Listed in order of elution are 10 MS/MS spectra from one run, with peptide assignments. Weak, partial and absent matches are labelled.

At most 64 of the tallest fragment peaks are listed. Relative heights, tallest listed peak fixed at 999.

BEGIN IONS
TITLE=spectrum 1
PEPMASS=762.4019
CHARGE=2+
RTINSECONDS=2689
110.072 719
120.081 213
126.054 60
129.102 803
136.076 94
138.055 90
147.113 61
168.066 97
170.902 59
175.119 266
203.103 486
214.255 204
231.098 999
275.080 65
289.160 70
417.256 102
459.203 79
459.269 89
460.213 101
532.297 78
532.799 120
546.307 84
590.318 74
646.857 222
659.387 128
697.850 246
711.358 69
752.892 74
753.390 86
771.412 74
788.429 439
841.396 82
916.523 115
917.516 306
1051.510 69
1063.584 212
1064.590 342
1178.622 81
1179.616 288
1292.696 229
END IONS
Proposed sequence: TELDFKELENRK as its M+2 isotope 99%
Modified residues: none
Calculated mass: 1520.7835 Da
Share of listed intensity explained: 60%
Backbone bonds with an ion: 9 of 11
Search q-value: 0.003
Ion assignments: 147.11 y1, 417.26 y3, 546.31 y4, 659.39 y5, 788.43 y6, 916.52 y7, 1063.58 y8, 532.30 y8^2+, 1178.62 y9, 231.10 b2, 459.20 b4, 129.10 y1-H2O, 771.41 y6-NH3, 203.10 a2, 752.89 precursor-NH3^2+, 120.08 immonium F, 532.80 y8^2+ 13C, 753.39 precursor-NH3^2+ 13C, 1064.59 y8 13C, 1179.62 y9 13C

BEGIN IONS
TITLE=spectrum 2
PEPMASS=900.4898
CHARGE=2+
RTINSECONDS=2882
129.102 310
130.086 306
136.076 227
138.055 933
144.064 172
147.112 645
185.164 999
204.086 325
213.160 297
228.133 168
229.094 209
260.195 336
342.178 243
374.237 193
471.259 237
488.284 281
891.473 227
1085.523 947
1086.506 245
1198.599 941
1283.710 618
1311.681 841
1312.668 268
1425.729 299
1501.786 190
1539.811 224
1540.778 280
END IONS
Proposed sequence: LVENTERNELINNLK as its M+1 isotope 99%
Modified residues: none
Calculated mass: 1797.9585 Da
Share of listed intensity explained: 68%
Backbone bonds with an ion: 7 of 14
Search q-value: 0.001
Ion assignments: 147.11 y1, 260.20 y2, 374.24 y3, 488.28 y4, 213.16 b2, 1085.52 b9, 1198.60 b10, 1311.68 b11, 1425.73 b12, 129.10 y1-H2O, 130.09 y1-NH3, 471.26 y4-NH3, 185.16 a2, 891.47 precursor-NH3^2+, 228.13 internal IN, 229.09 internal NN, 342.18 internal INN

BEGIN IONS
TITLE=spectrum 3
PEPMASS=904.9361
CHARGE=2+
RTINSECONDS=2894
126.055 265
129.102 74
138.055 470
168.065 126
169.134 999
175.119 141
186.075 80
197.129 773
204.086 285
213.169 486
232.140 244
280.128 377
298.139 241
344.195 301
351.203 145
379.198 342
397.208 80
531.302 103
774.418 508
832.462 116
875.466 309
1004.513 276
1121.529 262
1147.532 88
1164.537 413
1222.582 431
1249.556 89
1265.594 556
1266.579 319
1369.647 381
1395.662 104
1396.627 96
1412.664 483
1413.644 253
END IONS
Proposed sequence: EAPVFTC(cam)ETGSVQK(carb)GR 90%
Modified residues: carbamidomethylation on C7 and carbamylation on K14
Calculated mass: 1807.8523 Da
Share of listed intensity explained: 61%
Backbone bonds with an ion: 10 of 15
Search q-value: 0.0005
Ion assignments: 175.12 y1, 232.14 y2, 531.30 y4, 774.42 y7, 875.47 y8, 1004.51 y9, 1164.54 y10, 1265.59 y11, 1412.66 y12, 298.14 b3, 397.21 b4, 1147.53 y10-NH3, 280.13 b3-H2O, 379.20 b4-H2O, 169.13 internal PV-CO, 197.13 internal PV, 344.20 internal PVF

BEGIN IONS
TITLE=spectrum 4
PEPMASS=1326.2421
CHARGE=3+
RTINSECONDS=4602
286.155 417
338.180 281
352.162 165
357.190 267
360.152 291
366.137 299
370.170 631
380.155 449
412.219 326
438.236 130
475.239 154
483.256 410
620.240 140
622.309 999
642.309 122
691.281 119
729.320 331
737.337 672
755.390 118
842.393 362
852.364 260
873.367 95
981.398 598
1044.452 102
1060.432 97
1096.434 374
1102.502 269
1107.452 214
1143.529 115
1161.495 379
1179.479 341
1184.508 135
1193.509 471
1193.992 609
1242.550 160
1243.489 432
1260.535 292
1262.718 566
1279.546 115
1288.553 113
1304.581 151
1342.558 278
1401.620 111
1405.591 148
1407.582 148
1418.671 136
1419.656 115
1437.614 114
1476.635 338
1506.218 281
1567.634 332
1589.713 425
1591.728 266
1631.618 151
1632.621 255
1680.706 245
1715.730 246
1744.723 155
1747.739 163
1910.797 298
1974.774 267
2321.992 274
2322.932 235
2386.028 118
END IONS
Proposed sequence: IPGTNPFDMEASITDPEGKTELC(cam)EVM(ox)DEDDFHYR as its M+2 isotope 99%
Modified residues: carbamidomethylation on C23 and oxidation on M26
Calculated mass: 3973.6969 Da
Share of listed intensity explained: 62%
Backbone bonds with an ion: 18 of 33
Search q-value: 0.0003
Ion assignments: 338.18 y2, 475.24 y3, 622.31 y4, 737.34 y5, 852.36 y6, 981.40 y7, 1096.43 y8, 1243.49 y9, 1342.56 y10, 1631.62 y12, 1744.72 y13, 1974.77 y15, 2386.03 y19, 1193.51 y19^2+, 1401.62 y23^2+, 483.26 b5, 842.39 b8, 1102.50 b10, 1260.54 b12, 1589.71 b15, 1179.48 y9-CH4SO, 1407.58 y11-CH4SO, 1680.71 y13-CH4SO, 1910.80 y15-CH4SO, 2321.99 y19-CH4SO, 1161.50 y19-CH4SO^2+, 1184.51 y19-H2O^2+, 1242.55 b12-H2O, 360.15 internal PFD, 370.17 internal PGTN, 412.22 internal PEGK, 620.24 internal PFDME, 642.31 internal PEGKTE, 691.28 internal PFDMEA, 1632.62 y12 13C

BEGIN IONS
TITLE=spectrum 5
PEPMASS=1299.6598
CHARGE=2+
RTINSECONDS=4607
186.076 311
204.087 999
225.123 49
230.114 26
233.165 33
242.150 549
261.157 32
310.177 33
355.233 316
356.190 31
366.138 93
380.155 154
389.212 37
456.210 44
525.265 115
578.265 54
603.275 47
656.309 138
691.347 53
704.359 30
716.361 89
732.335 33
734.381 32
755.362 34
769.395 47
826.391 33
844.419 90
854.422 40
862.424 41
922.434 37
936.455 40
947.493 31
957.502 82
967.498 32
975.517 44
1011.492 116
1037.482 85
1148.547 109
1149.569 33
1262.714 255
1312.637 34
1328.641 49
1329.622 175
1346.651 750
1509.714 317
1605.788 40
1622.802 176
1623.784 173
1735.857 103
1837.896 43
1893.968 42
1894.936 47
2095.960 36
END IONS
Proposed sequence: LQLFSDGTILYPTHNQIMNTYK as its M+1 isotope 99%
Modified residues: none
Calculated mass: 2596.2996 Da
Share of listed intensity explained: 57%
Backbone bonds with an ion: 13 of 21
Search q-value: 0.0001
Ion assignments: 310.18 y2, 525.27 y4, 656.31 y5, 769.40 y6, 1011.49 y8, 1148.55 y9, 1346.65 y11, 1509.71 y12, 755.36 y12^2+, 1622.80 y13, 1735.86 y14, 1893.97 y16, 947.49 y16^2+, 242.15 b2, 355.23 b3, 704.36 b6, 862.42 b8, 975.52 b9, 1328.64 y11-H2O, 1329.62 y11-NH3, 1605.79 y13-NH3, 225.12 b2-NH3, 844.42 b8-H2O, 957.50 b9-H2O, 233.17 internal LF-CO, 261.16 internal LF, 356.19 internal NQI, 578.27 internal PTHNQ, 691.35 internal PTHNQI

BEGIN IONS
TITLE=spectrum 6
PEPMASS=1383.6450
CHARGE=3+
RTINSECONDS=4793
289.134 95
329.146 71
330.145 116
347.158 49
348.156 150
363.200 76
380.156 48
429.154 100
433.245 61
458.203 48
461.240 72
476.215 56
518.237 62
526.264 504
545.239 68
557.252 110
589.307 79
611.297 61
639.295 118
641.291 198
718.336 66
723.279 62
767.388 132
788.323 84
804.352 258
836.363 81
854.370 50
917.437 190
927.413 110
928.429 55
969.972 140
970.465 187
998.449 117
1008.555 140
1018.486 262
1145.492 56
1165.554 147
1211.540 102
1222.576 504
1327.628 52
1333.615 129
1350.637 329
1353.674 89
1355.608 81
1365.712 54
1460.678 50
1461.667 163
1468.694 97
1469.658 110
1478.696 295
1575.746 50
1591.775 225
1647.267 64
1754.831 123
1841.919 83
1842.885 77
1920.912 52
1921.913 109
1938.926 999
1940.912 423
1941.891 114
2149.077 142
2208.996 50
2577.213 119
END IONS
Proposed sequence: TSGTFSC(cam)LGSNVAC(cam)KPNGC(cam)PIPSYLQQGFTLYDYTSR as its M+2 isotope 99%
Modified residues: carbamidomethylation on C7, carbamidomethylation on C14 and carbamidomethylation on C19
Calculated mass: 4145.8921 Da
Share of listed intensity explained: 73%
Backbone bonds with an ion: 18 of 36
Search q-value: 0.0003
Ion assignments: 363.20 y3, 526.26 y4, 641.29 y5, 804.35 y6, 917.44 y7, 1018.49 y8, 1165.55 y9, 1222.58 y10, 1350.64 y11, 1478.70 y12, 1591.78 y13, 1754.83 y14, 1938.93 y16, 969.97 y16^2+, 2149.08 y18, 2577.21 y22, 1468.69 y25^2+, 1647.27 y29^2+, 347.16 b4, 854.37 b8, 1211.54 b12, 2209.00 b21, 1333.62 y11-NH3, 1460.68 y12-H2O, 1461.67 y12-NH3, 1920.91 y16-H2O, 1921.91 y16-NH3, 329.15 b4-H2O, 476.22 b5-H2O, 723.28 b7-H2O, 836.36 b8-H2O, 289.13 internal C(cam)K, 330.15 internal PSY-H2O, 348.16 internal PSY, 429.15 internal PNGC(cam), 461.24 internal IPSY, 639.30 internal PNGC(cam)PI, 970.47 y16^2+ 13C

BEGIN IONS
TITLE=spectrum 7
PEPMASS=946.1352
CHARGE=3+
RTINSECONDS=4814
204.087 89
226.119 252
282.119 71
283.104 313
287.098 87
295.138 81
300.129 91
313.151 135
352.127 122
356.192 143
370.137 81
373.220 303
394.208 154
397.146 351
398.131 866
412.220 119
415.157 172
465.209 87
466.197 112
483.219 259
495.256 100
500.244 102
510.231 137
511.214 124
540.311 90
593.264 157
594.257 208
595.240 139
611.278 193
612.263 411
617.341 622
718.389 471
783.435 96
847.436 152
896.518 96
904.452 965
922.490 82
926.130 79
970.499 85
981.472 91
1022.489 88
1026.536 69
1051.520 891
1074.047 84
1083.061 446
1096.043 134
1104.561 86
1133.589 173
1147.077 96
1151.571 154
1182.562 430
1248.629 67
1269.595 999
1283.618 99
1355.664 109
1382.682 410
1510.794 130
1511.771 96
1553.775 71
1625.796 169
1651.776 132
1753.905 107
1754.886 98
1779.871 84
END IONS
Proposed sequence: no peptide assigned

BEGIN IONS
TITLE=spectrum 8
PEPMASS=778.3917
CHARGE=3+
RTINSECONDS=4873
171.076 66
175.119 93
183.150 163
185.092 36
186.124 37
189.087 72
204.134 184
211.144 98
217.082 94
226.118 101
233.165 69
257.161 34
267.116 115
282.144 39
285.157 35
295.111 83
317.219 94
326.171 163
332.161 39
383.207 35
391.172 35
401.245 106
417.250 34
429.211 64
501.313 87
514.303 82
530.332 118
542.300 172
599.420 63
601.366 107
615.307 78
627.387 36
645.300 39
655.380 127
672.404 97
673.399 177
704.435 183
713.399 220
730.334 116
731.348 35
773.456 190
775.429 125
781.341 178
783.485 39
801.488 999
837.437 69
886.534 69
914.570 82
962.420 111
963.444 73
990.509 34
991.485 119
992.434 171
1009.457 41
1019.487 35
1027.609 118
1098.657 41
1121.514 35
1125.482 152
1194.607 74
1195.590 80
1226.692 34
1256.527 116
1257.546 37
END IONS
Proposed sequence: STEC(cam)GKEGLYMYLPPSFLLK 40%
Ion assignments: 704.44 y6, 801.49 y7, 401.25 y7^2+, 914.57 y8, 189.09 b2, 962.42 b9, 1125.48 b10, 1256.53 b11, 783.49 y7-H2O, 171.08 b2-H2O, 282.14 internal PPS, 332.16 internal PSF, 429.21 internal PPSF, 542.30 internal PPSFL, 655.38 internal PPSFLL

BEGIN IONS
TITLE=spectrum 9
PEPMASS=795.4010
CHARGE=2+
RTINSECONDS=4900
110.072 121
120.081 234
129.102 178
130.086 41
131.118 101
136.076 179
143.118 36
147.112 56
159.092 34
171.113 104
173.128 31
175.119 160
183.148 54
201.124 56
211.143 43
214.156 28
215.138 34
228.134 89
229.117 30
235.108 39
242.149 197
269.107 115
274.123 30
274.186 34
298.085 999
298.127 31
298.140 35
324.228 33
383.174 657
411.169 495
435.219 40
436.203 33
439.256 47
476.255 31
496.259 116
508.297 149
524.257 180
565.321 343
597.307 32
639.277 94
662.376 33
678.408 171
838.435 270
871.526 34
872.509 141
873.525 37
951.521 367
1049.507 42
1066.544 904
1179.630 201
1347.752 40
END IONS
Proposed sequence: C(pyrocam)GPLIDLC(cam)LGPHVR 70%
Ion assignments: 175.12 y1, 274.19 y2, 508.30 y4, 565.32 y5, 678.41 y6, 838.44 y7, 951.52 y8, 1066.54 y9, 1179.63 y10, 298.09 b3, 411.17 b4, 524.26 b5, 639.28 b6, 1049.51 y9-NH3, 383.17 a4, 496.26 a5, 143.12 internal LG-CO, 171.11 internal LG, 183.15 internal PL-CO, 201.12 internal ID-CO, 211.14 internal PL, 229.12 internal ID, 274.12 internal LC(cam), 324.23 internal PLI, 439.26 internal PLID, 110.07 immonium H

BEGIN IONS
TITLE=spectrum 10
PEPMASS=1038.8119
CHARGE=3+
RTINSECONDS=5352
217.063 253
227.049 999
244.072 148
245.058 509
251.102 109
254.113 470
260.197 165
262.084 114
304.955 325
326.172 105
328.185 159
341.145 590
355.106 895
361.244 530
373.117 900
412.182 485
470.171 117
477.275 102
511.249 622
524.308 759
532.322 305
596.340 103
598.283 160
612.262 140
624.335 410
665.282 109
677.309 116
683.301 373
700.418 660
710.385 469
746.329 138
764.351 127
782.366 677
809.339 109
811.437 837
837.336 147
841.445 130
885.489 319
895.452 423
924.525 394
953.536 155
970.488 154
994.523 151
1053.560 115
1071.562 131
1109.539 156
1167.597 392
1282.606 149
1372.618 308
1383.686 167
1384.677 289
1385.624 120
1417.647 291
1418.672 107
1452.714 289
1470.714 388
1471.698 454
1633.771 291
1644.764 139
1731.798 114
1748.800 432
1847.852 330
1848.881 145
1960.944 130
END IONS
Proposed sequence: C(pyrocam)TQPSSPNEAVIVDYSTDNEITWYTLK 75%
Ion assignments: 260.20 y2, 361.24 y3, 524.31 y4, 710.39 y5, 811.44 y6, 924.53 y7, 1053.56 y8, 1167.60 y9, 1383.69 y11, 1470.71 y12, 1633.77 y13, 1748.80 y14, 1847.85 y15, 1960.94 y16, 245.06 b2, 373.12 b3, 470.17 b4, 1452.71 y12-H2O, 1731.80 y14-NH3, 227.05 b2-H2O, 355.11 b3-H2O, 217.06 a2, 251.10 internal YS, 328.19 internal IVD, 341.15 internal PNE, 412.18 internal PNEA, 511.25 internal PNEAV, 612.26 internal PSSPNE, 624.34 internal PNEAVI

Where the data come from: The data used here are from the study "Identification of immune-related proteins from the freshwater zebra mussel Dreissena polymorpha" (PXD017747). The biological material was derived from Dreissena polymorpha. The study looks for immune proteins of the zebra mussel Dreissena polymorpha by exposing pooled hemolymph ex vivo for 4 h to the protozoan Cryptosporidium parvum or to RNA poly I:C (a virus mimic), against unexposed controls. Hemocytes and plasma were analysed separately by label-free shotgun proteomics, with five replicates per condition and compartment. The digest was prepared with trypsin. Instrument for these spectra: Q Exactive HF.